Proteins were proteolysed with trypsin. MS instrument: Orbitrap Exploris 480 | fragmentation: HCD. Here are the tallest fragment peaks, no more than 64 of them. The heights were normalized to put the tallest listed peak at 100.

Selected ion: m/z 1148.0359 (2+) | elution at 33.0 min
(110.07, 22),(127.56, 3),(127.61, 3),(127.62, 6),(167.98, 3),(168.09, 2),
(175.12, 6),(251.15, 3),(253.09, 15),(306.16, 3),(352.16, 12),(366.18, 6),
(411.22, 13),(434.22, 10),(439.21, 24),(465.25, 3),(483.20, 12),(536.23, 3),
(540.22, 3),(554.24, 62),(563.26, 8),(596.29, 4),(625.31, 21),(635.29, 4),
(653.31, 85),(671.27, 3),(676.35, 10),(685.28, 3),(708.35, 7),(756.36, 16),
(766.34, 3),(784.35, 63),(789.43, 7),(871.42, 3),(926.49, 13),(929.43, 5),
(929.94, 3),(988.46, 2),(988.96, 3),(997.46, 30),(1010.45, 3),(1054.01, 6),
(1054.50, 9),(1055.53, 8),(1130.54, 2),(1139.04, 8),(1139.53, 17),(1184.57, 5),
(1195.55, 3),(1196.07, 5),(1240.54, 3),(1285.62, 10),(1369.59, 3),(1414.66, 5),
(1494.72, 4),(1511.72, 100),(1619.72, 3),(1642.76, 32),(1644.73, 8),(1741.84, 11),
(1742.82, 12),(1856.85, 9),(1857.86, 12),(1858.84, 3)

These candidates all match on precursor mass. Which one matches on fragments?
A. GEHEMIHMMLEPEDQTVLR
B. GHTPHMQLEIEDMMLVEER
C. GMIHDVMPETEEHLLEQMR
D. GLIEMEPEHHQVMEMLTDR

Selected: C, GMIHDVMPETEEHLLEQMR.

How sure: 0.99
Fragment matches: y1 at 175.12 | y2 at 306.16 | y3 at 434.22 | y4 at 563.26 | y5 at 676.35 | y6 at 789.43 | y7 at 926.49 | y8 at 1055.53 | y9 at 1184.57 | y10 at 1285.62 | y11 at 1414.66 | y12 at 1511.72 | y12++ at 756.36 | y13 at 1642.76 | y14 at 1741.84 | y14++ at 871.42 | y15 at 1856.85 | y16++ at 997.46 | y17++ at 1054.01 | b4 at 439.21 | b5 at 554.24 | b6 at 653.31 | b7 at 784.35 | b9 at 1010.45 | b11 at 1240.54 | b12 at 1369.59 | b12++ at 685.28 | b14 at 1619.72 | y16-H2O++ at 988.46 | y16-NH3++ at 988.96 | b5-H2O at 536.23 | b6-H2O at 635.29 | b7-H2O at 766.34 | a4 at 411.22 | a6 at 625.31 | prec-H2O++ at 1139.04 | prec-NH3++ at 1139.53 | internal-IH at 251.15 | internal-HD at 253.09 | internal-HDV at 352.16 | internal-IHD at 366.18 | internal-IHDV at 465.25 | internal-HDVM at 483.20 | immonium H at 110.07 | y17++ iso1 at 1054.50 | y15 iso1 at 1857.86